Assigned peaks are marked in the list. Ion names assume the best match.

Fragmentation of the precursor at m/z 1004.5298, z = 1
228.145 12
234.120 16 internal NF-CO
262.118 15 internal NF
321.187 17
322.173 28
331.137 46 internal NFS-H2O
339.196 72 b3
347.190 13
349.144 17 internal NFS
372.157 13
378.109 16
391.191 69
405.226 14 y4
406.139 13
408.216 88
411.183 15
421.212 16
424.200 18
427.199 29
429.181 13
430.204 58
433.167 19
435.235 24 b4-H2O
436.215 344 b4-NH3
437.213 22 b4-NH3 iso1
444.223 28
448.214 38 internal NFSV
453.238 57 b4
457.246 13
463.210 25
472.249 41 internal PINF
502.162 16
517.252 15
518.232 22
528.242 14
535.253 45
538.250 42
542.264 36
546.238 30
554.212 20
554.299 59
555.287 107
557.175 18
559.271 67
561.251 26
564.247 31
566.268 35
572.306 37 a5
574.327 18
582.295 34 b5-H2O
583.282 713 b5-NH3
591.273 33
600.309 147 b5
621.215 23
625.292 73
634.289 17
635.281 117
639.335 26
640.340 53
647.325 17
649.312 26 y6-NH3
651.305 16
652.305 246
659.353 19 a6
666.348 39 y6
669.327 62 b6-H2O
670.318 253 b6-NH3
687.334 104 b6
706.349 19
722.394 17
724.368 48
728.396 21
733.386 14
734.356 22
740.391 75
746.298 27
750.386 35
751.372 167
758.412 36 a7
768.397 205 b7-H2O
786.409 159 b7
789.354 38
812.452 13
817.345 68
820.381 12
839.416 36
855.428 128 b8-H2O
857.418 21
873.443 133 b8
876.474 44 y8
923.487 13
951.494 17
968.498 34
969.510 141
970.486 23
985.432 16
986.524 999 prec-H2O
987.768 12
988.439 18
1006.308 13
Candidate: QPINFSVSL (prob. 0.99)
Modifications: none | Calculated monoisotopic mass: 1003.5338 Da | Share of listed intensity explained: 59% | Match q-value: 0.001 | From protein: Protein transport protein Sec16A (SEC16A, O15027) | Taxon: Homo sapiens | Neutral mass: 1003.523 Da | Stretches of unproven order: P2-I3

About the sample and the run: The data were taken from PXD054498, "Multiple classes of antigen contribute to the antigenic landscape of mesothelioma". Source species: Homo sapiens. Recorded for this sample: material: pleural effusion cells; clinical group: epithelioid malignant pleural mesothelioma; extract: HLA class I peptides (W6/32 immunoprecipitation). Enzyme field: none; sample not digested. The spectra were recorded on Bruker Daltonics timsTOF series.